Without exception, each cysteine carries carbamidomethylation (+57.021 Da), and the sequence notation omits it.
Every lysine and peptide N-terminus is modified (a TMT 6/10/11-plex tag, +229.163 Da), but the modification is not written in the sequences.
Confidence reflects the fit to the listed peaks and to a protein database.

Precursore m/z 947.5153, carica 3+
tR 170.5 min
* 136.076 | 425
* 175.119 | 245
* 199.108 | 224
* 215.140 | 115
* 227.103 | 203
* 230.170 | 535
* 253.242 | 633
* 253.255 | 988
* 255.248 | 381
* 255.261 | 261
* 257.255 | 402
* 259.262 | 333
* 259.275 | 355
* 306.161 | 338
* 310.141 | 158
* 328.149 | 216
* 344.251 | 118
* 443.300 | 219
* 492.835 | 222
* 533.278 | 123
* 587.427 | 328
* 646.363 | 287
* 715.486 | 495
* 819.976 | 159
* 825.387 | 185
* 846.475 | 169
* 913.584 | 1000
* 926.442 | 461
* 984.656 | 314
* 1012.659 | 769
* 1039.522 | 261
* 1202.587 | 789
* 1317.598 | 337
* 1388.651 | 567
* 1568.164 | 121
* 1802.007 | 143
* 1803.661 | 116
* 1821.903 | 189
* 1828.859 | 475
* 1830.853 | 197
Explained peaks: y1 (175.119); y2 (306.161); y7 (825.387); y8 (926.442); y9 (1039.522); y10 (1202.587); y12 (1388.651); y16 (1828.859); b1 (587.427); b2 (715.486); b4 (913.584); b5 (1012.659); b11++ (819.976); b12 (1802.007); a5 (984.656); internal PT (199.108); internal TL (215.140); internal PE (227.103); internal PET-H2O (310.141); internal PET (328.149); immonium Y (136.076); tag ion (230.170)
Call: KQPTVPETLADYITGAYVEMR, firm
Mods: only the fixed ones
Precursor mass error: +1.6 ppm
Bonds covered: 11 of 20
Species: Mytilus galloprovincialis

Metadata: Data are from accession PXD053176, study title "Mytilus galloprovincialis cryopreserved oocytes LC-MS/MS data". The sample is from Mytilus galloprovincialis. Sample details: material: oocytes; multiplexed conditions: seawater control, DMSO 1.5 M, ethylene glycol 1.5 M, each cryoprotectant with flash freezing or monitored slow freezing; fraction: 6. The digesting enzyme was trypsin. Instrument used: LTQ Orbitrap Elite.